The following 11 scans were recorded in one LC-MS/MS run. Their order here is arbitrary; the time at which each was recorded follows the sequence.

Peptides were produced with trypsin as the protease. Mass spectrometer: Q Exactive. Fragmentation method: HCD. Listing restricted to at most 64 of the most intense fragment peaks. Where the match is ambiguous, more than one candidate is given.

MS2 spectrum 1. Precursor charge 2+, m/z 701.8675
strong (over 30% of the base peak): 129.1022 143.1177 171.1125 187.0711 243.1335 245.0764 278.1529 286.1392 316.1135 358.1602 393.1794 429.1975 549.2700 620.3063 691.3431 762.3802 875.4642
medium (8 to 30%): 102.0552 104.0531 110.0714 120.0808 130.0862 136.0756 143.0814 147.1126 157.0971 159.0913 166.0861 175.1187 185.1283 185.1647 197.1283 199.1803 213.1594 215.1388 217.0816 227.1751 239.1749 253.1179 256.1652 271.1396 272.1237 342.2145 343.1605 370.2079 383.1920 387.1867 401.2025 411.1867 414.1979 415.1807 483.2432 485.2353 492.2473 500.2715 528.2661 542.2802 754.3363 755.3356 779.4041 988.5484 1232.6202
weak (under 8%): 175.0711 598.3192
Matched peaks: 147.1126 y(1) +K; 278.1529 y(2) +M; 393.1794 y(3) +D; 492.2473 y(4) +V; 549.2700 y(5) +G; 620.3063 y(6) +A; 691.3431 y(7) +A; 762.3802 y(8) +A; 875.4642 y(9) +I; 988.5484 y(10) +L; 1232.6202 y(12) +DE; 171.1125 b(2) +VA; 286.1392 b(3) +D; 415.1807 b(4) +E; 528.2661 b(5) +L; 129.1022 y(1)-H2O; 130.0862 y(1)-NH3; 143.1177 a(2); 387.1867 a(4); 500.2715 a(5); 143.0814 AA internal; 157.0971 GV internal; 185.1283 IA internal; 187.0711 AD internal; 199.1803 LI-CO internal; 215.1388 EL-CO internal; 217.0816 DE-CO internal; 227.1751 LI internal; 243.1335 EL internal; 245.0764 DE internal; 256.1652 IAA internal; 271.1396 AAAG internal; 272.1237 GVD internal; 316.1135 ADE internal; 343.1605 AGVD internal; 358.1602 DEL internal; 429.1975 ADEL internal; 102.0552 immonium E; 104.0531 immonium M
First choice: VADELIAAAGVDMK
Confidence: 0.99
Competing matches: none
RT: 30.3 min

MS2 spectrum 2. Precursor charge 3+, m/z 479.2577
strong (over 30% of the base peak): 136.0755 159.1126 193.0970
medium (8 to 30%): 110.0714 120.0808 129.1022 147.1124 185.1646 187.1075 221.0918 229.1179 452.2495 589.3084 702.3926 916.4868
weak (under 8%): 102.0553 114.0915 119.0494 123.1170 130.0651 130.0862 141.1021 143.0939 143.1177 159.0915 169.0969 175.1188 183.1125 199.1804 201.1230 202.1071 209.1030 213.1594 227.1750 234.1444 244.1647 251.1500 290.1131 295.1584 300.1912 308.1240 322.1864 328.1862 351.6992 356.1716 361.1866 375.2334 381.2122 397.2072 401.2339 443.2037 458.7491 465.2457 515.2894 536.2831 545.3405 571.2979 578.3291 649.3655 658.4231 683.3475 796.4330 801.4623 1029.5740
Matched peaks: 147.1124 y(1) +K; 234.1444 y(2) +S; 381.2122 y(3) +F; 452.2495 y(4) +A; 589.3084 y(5) +H; 295.1584 y(5)++; 702.3926 y(6) +I; 351.6992 y(6)++; 801.4623 y(7) +V; 401.2339 y(7)++; 916.4868 y(8) +D; 458.7491 y(8)++; 1029.5740 y(9) +L; 515.2894 y(9)++; 221.0918 b(2) +GY; 308.1240 b(3) +S; 129.1022 y(1)-H2O; 130.0862 y(1)-NH3; 571.2979 y(5)-H2O; 290.1131 b(3)-H2O; 193.0970 a(2); 159.1126 SV-CO internal; 169.0969 SV-H2O internal; 185.1646 VL-CO internal; 187.1075 SV internal; 201.1230 LD-CO internal; 209.1030 HA internal; 213.1594 VL internal; 229.1179 LD internal; 251.1500 IH internal; 300.1912 SVL internal; 322.1864 IHA internal; 328.1862 VLD internal; 356.1716 HAF internal; 443.2037 HAFS internal; 465.2457 DVIH internal; 110.0714 immonium H; 120.0808 immonium F; 136.0755 immonium Y
First choice: GYSVLDVIHAFSK
Confidence: 0.99
Competing matches: none
RT: 44.2 min

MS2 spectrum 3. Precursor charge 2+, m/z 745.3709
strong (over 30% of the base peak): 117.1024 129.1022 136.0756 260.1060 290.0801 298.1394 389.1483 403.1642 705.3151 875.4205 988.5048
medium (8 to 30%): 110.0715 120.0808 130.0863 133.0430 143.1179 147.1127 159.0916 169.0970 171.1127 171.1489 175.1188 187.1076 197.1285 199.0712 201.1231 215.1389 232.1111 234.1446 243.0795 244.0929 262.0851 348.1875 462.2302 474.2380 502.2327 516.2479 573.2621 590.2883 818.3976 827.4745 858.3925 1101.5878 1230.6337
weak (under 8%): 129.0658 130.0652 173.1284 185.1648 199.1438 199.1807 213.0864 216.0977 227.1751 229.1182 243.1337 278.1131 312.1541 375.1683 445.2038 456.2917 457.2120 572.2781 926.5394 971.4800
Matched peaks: 147.1127 y(1) +K; 234.1446 y(2) +S; 348.1875 y(3) +N; 462.2302 y(4) +N; 590.2883 y(5) +Q; 705.3151 y(6) +D; 818.3976 y(7) +L; 875.4205 y(8) +G; 988.5048 y(9) +L; 1101.5878 y(10) +I; 1230.6337 y(11) +E; 260.1060 b(2) +VC[+57.0215]; 389.1483 b(3) +E; 502.2327 b(4) +I; 129.1022 y(1)-H2O; 130.0863 y(1)-NH3; 445.2038 y(4)-NH3; 572.2781 y(5)-H2O; 573.2621 y(5)-NH3; 858.3925 y(8)-NH3; 971.4800 y(9)-NH3; 232.1111 a(2); 474.2380 a(4); 143.1179 LG-CO internal; 171.1127 LG internal; 199.1807 IL-CO internal; 201.1231 LD-CO internal; 215.1389 EI-CO internal; 216.0977 DQ-CO internal; 227.1751 IL internal; 229.1182 LD internal; 243.1337 EI internal; 244.0929 DQ internal; 262.0851 C[+57.0215]E-CO internal; 290.0801 C[+57.0215]E internal; 403.1642 C[+57.0215]EI internal; 516.2479 C[+57.0215]EIL internal; 133.0430 immonium C(cam)
First choice: VC[+57.0215]EILGLDQNNSK
Confidence: 0.99
Competing matches: none
RT: 20.5 min

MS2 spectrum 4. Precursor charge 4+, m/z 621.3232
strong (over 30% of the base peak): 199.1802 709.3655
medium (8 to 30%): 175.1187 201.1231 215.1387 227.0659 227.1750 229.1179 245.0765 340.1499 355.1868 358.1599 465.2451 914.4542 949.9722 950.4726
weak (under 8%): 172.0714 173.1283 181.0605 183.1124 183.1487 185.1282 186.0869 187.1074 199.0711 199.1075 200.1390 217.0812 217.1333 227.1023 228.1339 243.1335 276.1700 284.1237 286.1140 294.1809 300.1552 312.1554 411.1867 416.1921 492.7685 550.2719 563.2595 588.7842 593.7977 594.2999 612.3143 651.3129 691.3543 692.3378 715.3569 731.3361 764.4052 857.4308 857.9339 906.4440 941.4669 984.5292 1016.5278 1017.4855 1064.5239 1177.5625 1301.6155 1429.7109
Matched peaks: 294.1809 y(2) +FK; 465.2451 y(4) +GN; 612.3143 y(5) +F; 709.3655 y(6) +P; 355.1868 y(6)++; 984.5292 y(8) +FK; 492.7685 y(8)++; 593.7977 y(10)++ +SD; 1301.6155 y(11) +D; 651.3129 y(11)++; 1429.7109 y(12) +K; 715.3569 y(12)++; 857.4308 y(15)++ +GNI; 914.4542 y(16)++ +N; 949.9722 y(17)++ +A; 227.1750 b(2) +LI; 276.1700 y(2)-H2O; 692.3378 y(6)-NH3; 941.4669 y(17)-NH3++; 199.1802 a(2); 172.0714 NG internal; 185.1282 LA internal; 186.0869 AN internal; 200.1390 NI-CO internal; 201.1231 DL-CO internal; 215.1387 IE-CO internal; 217.0812 ED-CO internal; 227.0659 ED-H2O internal; 228.1339 NI internal; 229.1179 DL internal; 243.1335 IE internal; 245.0765 ED internal; 286.1140 NGN internal; 300.1552 DLA internal; 340.1499 IED-H2O internal; 358.1599 IED internal; 416.1921 PFGN internal; 563.2595 PFGNF internal; 594.2999 y(10)++ M+1; 857.9339 y(15)++ M+1; 950.4726 y(17)++ M+1
First choice: LIEDLANGNIKDSDFKPFGNFK
Confidence: 0.99
Competing matches: none
RT: 31.6 min

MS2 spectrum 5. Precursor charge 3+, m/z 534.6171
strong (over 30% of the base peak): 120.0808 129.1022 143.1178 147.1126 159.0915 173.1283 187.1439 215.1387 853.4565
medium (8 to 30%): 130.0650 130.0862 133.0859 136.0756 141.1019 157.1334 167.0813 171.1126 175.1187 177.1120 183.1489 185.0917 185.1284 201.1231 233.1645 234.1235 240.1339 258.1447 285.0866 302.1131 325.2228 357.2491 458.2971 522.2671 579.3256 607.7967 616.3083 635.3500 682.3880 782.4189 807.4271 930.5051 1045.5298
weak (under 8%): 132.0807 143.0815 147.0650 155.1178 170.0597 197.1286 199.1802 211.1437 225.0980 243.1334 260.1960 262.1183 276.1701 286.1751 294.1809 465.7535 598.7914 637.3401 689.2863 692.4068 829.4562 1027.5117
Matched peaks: 147.1126 y(1) +K; 260.1960 y(2) +L; 357.2491 y(3) +P; 458.2971 y(4) +T; 682.3880 y(6) +SH; 829.4562 y(7) +F; 930.5051 y(8) +T; 465.7535 y(8)++; 1045.5298 y(9) +D; 616.3083 y(10)++ +W; 171.1126 b(2) +GL; 258.1447 b(3) +S; 129.1022 y(1)-H2O; 130.0862 y(1)-NH3; 1027.5117 y(9)-H2O; 607.7967 y(10)-NH3++; 240.1339 b(3)-H2O; 143.1178 a(2); 173.1283 LS-CO internal; 183.1489 PL-CO internal; 201.1231 LS internal; 211.1437 PL internal; 225.0980 SH internal; 302.1131 WD internal; 120.0808 immonium F; 159.0915 immonium W
First choice: GLSIWDTFSHTPLK
Confidence: 0.99
Competing matches: none
RT: 37.2 min

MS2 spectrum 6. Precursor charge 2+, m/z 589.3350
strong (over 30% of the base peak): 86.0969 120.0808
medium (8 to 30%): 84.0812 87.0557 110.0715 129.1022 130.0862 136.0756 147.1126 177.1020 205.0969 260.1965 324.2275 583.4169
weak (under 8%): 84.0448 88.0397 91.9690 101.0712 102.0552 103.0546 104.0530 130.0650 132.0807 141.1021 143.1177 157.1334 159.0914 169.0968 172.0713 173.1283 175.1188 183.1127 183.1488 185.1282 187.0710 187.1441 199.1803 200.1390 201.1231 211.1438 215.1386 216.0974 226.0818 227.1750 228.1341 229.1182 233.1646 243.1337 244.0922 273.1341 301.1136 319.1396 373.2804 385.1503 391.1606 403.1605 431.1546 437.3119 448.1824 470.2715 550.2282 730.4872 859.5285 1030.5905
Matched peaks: 147.1126 y(1) +K; 260.1965 y(2) +I; 373.2804 y(3) +L; 583.4169 y(5) +PL; 730.4872 y(6) +F; 859.5285 y(7) +E; 1030.5905 y(9) +GN; 205.0969 b(2) +FG; 319.1396 b(3) +N; 448.1824 b(4) +E; 129.1022 y(1)-H2O; 130.0862 y(1)-NH3; 431.1546 b(4)-NH3; 177.1020 a(2); 172.0713 GN internal; 183.1488 PL-CO internal; 199.1803 LL-CO internal; 211.1438 PL internal; 216.0974 NE-CO internal; 226.0818 NE-H2O internal; 227.1750 LL internal; 244.0922 NE internal; 301.1136 GNE internal; 324.2275 PLL internal; 391.1606 NEF internal; 437.3119 PLLI internal; 84.0448 immonium E-H2O; 84.0812 immonium K-NH3; 86.0969 immonium L/I; 87.0557 immonium N; 102.0552 immonium E; 120.0808 immonium F
First choice: FGNEFPLLIK
Confidence: 0.99
Competing matches: none
RT: 38.1 min

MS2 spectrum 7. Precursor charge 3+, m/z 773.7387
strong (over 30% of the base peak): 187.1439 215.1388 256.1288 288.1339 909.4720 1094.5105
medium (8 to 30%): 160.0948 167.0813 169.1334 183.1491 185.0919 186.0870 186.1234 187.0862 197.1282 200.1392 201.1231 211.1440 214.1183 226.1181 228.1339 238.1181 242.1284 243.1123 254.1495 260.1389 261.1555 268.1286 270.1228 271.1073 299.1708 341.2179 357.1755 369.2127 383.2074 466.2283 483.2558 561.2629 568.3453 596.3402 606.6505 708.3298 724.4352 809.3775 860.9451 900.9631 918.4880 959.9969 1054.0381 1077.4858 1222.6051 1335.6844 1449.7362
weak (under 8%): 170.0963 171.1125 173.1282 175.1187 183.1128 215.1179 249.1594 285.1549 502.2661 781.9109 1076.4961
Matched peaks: 261.1555 y(2) +NK; 561.2629 y(5) +GNE; 708.3298 y(6) +F; 809.3775 y(7) +T; 1094.5105 y(10) +PST; 1222.6051 y(11) +K; 1335.6844 y(12) +L; 1449.7362 y(13) +N; 781.9109 y(14)++ +I; 860.9451 y(16)++ +SA; 909.4720 y(17)++ +P; 959.9969 y(18)++ +T; 215.1388 b(2) +LT; 502.2661 b(4) +WT; 1076.4961 y(10)-H2O; 1077.4858 y(10)-NH3; 900.9631 y(17)-NH3++; 197.1282 b(2)-H2O; 383.2074 b(3)-H2O; 187.1439 a(2); 167.0813 PS-H2O internal; 185.0919 PS internal; 200.1392 IN-CO internal; 228.1339 IN internal; 238.1181 PSA-H2O internal; 256.1288 PSA internal; 260.1389 TW-CO internal; 270.1228 TW-H2O internal; 288.1339 TW internal; 299.1708 AIN internal; 341.2179 INL internal; 357.1755 TPSA internal; 369.2127 PSAI internal; 483.2558 PSAIN internal; 596.3402 PSAINL internal
First choice: LTWTPSAINLKPSTTFGNENK
Confidence: 0.99
Competing matches: none
RT: 29.9 min

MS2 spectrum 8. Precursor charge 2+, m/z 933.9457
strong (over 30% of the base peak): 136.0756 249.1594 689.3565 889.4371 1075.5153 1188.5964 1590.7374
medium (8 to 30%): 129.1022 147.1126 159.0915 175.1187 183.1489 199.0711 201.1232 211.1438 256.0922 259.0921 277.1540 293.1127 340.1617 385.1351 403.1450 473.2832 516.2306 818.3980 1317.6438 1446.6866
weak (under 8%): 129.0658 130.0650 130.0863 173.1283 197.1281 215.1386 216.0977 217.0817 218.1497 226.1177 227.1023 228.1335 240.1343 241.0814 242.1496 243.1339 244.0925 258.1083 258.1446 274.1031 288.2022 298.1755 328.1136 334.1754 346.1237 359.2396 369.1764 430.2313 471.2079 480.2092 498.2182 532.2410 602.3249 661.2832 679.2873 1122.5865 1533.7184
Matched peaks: 175.1187 y(1) +R; 288.2022 y(2) +I; 359.2396 y(3) +A; 473.2832 y(4) +N; 602.3249 y(5) +E; 689.3565 y(6) +S; 818.3980 y(7) +E; 889.4371 y(8) +A; 1075.5153 y(9) +W; 1188.5964 y(10) +I; 1317.6438 y(11) +E; 1446.6866 y(12) +E; 1533.7184 y(13) +S; 1590.7374 y(14) +G; 277.1540 b(2) +YI; 334.1754 b(3) +G; 679.2873 b(6) +SEE; 532.2410 b(5)-H2O; 661.2832 b(6)-H2O; 249.1594 a(2); 199.0711 SE-H2O internal; 215.1386 EI-CO internal; 216.0977 EN-CO internal; 217.0817 SE internal; 240.1343 IGS-H2O internal; 241.0814 EE-H2O internal; 243.1339 EI internal; 244.0925 EN internal; 256.0922 GSE-H2O internal; 258.1446 IGS internal; 259.0921 EE internal; 274.1031 GSE internal; 328.1136 SEE-H2O internal; 346.1237 SEE internal; 403.1450 GSEE internal; 136.0756 immonium Y; 159.0915 immonium W
First choice: YIGSEEIWAESENAIR
Confidence: 0.99
Competing matches: none
RT: 34.9 min

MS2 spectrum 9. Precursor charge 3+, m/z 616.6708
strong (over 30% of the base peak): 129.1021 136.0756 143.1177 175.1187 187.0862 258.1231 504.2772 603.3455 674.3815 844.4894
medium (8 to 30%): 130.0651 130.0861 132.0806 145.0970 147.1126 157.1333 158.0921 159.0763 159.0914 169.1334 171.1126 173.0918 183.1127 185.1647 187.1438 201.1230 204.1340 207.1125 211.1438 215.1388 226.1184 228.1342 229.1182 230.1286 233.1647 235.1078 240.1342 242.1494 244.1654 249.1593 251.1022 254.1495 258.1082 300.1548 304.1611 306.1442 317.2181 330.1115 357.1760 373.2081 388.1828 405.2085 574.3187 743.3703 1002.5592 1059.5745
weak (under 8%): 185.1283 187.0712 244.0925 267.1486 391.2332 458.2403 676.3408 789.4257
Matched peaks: 175.1187 y(1) +R; 304.1611 y(2) +E; 405.2085 y(3) +T; 504.2772 y(4) +V; 603.3455 y(5) +V; 674.3815 y(6) +A; 844.4894 y(8) +GI; 1002.5592 y(10) +SA; 1059.5745 y(11) +G; 258.1231 b(2) +AW; 676.3408 b(6); 789.4257 b(7) +I; 158.0921 y(1)-NH3; 388.1828 y(3)-NH3; 230.1286 a(2); 143.1177 IG-CO internal; 157.1333 IA-CO internal; 159.0763 TG internal; 171.1126 IG internal; 183.1127 VT-H2O internal; 185.1283 IA internal; 187.1438 IT-CO internal; 201.1230 VT internal; 215.1388 IT internal; 242.1494 AGI internal; 306.1442 TGF internal; 458.2403 WITG internal; 159.0914 immonium W
First choice: AWITGFIGSAGIAVVTER
Confidence: 0.99
Competing matches: none
RT: 51.2 min

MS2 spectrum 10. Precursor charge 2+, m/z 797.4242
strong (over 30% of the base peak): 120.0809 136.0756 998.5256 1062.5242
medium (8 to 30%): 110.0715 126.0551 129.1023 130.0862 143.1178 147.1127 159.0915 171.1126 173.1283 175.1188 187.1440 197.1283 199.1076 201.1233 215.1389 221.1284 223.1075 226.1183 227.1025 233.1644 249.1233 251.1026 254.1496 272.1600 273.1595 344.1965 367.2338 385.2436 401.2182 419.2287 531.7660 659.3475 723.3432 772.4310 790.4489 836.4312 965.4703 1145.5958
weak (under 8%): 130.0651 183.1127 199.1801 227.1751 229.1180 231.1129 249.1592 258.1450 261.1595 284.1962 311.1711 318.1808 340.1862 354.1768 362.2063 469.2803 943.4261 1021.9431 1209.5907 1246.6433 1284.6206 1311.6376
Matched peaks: 175.1188 y(1) +R; 723.3432 y(6); 836.4312 y(7) +I; 965.4703 y(8) +E; 1062.5242 y(9) +P; 531.7660 y(9)++; 1209.5907 y(10) +F; 171.1126 b(2) +LG; 284.1962 b(3) +I; 385.2436 b(4) +T; 659.3475 y(6)-CH4SO; 772.4310 y(7)-CH4SO; 998.5256 y(9)-CH4SO; 1145.5958 y(10)-CH4SO; 1246.6433 y(11)-CH4SO; 367.2338 b(4)-H2O; 143.1178 a(2); 254.1496 GIT-H2O internal; 272.1600 GIT internal; 340.1862 PEI internal; 344.1965 ITF-H2O internal; 362.2063 ITF internal; 419.2287 GITF internal; 120.0809 immonium F
First choice: LGITFPEITAM[+15.9949]QTR
Confidence: 0.99
Competing matches: none
RT: 35.2 min

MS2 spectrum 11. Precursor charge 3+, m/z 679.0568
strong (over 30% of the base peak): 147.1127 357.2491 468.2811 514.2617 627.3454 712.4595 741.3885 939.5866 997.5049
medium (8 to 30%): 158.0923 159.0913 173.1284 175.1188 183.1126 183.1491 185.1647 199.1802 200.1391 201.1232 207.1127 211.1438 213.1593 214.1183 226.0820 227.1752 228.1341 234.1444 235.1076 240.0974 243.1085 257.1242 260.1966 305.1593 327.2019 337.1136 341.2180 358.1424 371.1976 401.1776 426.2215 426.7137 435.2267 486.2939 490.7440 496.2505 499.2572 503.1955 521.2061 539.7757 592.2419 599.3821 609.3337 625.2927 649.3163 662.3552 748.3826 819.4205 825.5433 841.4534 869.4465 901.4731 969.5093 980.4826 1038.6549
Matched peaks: 147.1127 y(1) +K; 260.1966 y(2) +I; 357.2491 y(3) +P; 486.2939 y(4) +E; 712.4595 y(6) +LI; 825.5433 y(7) +L; 939.5866 y(8) +N; 1038.6549 y(9) +V; 401.1776 b(3) +ERD; 514.2617 b(4) +I; 627.3454 b(5) +L; 741.3885 b(6) +N; 371.1976 b(6)++; 869.4465 b(7) +Q; 435.2267 b(7)++; 997.5049 b(8) +Q; 499.2572 b(8)++; 662.3552 b(11)++ +VNL; 468.2811 y(4)-H2O; 496.2505 b(4)-H2O; 609.3337 b(5)-H2O; 426.2215 b(7)-H2O++; 426.7137 b(7)-NH3++; 980.4826 b(8)-NH3; 490.7440 b(8)-NH3++; 841.4534 a(7); 969.5093 a(8); 183.1491 PI-CO internal; 199.1802 IL-CO internal; 200.1391 LN-CO internal; 211.1438 PI internal; 214.1183 VN internal; 227.1752 IL internal; 228.1341 LN internal; 243.1085 NQ internal; 257.1242 QQ internal; 327.2019 VNL internal; 341.2180 ILN internal
First choice: ERDILNQQVNLLIEPIK
Confidence: 0.99
Competing matches: none
RT: 36.9 min